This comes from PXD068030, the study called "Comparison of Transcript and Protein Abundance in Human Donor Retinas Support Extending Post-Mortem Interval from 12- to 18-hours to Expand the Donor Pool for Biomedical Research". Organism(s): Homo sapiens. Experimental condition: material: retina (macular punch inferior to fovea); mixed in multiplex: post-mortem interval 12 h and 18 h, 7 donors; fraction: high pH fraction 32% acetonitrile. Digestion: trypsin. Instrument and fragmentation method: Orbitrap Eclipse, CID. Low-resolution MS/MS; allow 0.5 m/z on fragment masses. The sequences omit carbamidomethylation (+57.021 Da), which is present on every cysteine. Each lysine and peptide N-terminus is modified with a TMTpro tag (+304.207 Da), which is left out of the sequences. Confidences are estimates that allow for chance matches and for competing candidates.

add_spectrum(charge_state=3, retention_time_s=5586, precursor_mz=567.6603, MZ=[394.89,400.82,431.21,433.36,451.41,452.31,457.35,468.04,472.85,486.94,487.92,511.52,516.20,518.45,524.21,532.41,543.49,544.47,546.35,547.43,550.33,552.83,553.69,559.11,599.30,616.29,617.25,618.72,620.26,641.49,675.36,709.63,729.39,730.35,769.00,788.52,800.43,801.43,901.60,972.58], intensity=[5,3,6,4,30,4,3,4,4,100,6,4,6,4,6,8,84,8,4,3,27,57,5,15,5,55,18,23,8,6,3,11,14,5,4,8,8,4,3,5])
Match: LEGALLALGQFQH
Posterior probability: 0.99
Theoretical neutral mass: 1699.9582 Da
Mass error: +0.5 ppm
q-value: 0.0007
Neutral mass: 1699.959 Da
Specificity: one end was not made by the enzyme
Labelled peaks: y7++ at 400.82 | y3 at 431.21 | b6++ at 451.41 | y8++ at 457.35 | b7++ at 486.94 | b8++ at 543.49 | y4 at 559.11 | y5-NH3 at 599.30 | y5 at 616.29 | y5 isotope at 617.25 | b4 at 675.36 | b11++ at 709.63 | y6 at 729.39 | y6 isotope at 730.35 | b5 at 788.52 | y7 at 800.43 | y7 isotope at 801.43 | b6 at 901.60 | b7 at 972.58